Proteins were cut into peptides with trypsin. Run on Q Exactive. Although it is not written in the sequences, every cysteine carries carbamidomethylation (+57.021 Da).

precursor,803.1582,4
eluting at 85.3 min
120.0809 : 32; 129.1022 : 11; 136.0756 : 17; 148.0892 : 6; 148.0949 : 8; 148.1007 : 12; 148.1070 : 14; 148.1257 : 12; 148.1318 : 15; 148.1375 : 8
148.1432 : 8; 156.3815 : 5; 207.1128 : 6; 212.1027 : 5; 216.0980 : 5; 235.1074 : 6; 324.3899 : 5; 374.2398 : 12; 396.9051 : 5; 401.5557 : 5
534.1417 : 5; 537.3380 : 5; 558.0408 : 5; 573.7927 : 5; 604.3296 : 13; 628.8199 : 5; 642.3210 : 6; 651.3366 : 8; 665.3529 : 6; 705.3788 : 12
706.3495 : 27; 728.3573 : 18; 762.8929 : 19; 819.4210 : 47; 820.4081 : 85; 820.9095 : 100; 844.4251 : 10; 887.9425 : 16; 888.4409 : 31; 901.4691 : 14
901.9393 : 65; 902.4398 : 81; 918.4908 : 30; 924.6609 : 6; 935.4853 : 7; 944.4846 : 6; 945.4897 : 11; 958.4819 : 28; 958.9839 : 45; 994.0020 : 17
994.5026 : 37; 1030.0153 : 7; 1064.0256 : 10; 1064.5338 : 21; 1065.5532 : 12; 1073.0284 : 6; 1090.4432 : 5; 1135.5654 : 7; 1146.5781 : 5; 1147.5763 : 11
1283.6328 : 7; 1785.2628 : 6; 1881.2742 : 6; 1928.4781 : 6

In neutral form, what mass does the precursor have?
A neutral mass of 3208.604 Da follows from (m/z − 1.00728) × 4.

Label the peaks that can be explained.
b14++ iso1 = 820.91 | b14++ = 820.41 | b15++ iso1 = 902.44 | b15++ = 901.94 | y7 = 819.42 | b16++ iso1 = 958.98 | y26+++ = 994.50 | imm. F = 120.08 | y8 = 918.49 | b16++ = 958.48 | b12++ = 706.35 | b19-H2O++ iso1 = 1064.53 | b13++ = 762.89 | b6 = 728.36 | b17++ = 994.00 | imm. Y = 136.08 | y8-NH3 = 901.47 | y5 = 604.33 | y3 = 374.24 | y6 = 705.38 | y9 = 1065.55 | y1-H2O = 129.10 | b19-H2O++ = 1064.03 | b11 = 1283.63 | y10-NH3 = 1135.57 | internal SF = 235.11 | b11++ = 642.32 | internal SF-CO = 207.11 | b19++ = 1073.03 | b10 = 1146.58 | b10++ = 573.79 | internal NT = 216.10

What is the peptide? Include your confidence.
DLRDIDFGLTHQIDYIAASFVNTTENIK [confident, 99%]

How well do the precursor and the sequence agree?
The m/z calculates to 803.1583, so the error is -0.1 ppm.